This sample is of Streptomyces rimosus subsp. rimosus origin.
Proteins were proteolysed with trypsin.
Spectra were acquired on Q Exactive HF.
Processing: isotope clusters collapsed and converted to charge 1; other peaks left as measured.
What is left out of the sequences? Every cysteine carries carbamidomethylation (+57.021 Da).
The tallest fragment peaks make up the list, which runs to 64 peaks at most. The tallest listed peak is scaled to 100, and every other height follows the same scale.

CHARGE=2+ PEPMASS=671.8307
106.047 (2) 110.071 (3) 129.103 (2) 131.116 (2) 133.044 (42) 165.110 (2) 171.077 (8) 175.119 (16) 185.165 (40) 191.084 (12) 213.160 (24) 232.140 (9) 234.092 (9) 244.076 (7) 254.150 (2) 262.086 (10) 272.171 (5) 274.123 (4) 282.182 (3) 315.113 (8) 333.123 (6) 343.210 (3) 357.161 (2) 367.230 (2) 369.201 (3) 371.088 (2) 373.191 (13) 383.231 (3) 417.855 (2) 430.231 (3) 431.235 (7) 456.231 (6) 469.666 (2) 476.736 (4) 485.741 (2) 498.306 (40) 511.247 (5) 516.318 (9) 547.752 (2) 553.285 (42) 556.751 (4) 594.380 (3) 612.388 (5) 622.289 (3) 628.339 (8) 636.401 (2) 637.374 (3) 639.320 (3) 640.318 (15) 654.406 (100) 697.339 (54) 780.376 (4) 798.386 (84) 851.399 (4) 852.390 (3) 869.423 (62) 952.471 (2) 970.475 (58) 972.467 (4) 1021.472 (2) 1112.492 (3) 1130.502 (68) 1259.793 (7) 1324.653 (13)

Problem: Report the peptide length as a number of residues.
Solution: 13 residues in total.

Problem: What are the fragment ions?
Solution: 110.071 [H immonium]; 133.044 [C(cam) immonium]; 175.119 [y1]; 185.165 [a2]; 213.160 [b2]; 232.140 [y2]; 234.092 [int. CT-CO]; 244.076 [int. CT-H2O]; 262.086 [int. CT]; 274.123 [int. LC]; 315.113 [int. CTA-H2O]; 333.123 [int. CTA]; 369.201 [y3]; 373.191 [b3]; 456.231 [y4]; 476.736 [y10-H2O^2+]; 485.741 [y10^2+]; 553.285 [y5]; 556.751 [y11-H2O^2+]; 640.318 [y6]; 697.339 [y7]; 780.376 [y8-H2O]; 798.386 [y8]; 852.390 [y9-NH3]; 869.423 [y9]; 970.475 [y10]; 1112.492 [y11-H2O]; 1130.502 [y11]

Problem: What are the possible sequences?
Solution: VLCTATGSPSHGR
Probability: 0.99
Also possible: none

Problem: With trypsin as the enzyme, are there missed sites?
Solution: Zero missed sites.

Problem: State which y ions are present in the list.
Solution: y1, y2, y3, y4, y5, y6, y7, y8, y9, y10 and y11.

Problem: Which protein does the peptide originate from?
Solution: L-noviosyl transferase (novM2, A0ABY3YWG7), residues 3 to 15.

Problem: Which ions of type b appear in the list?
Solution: b2 and b3.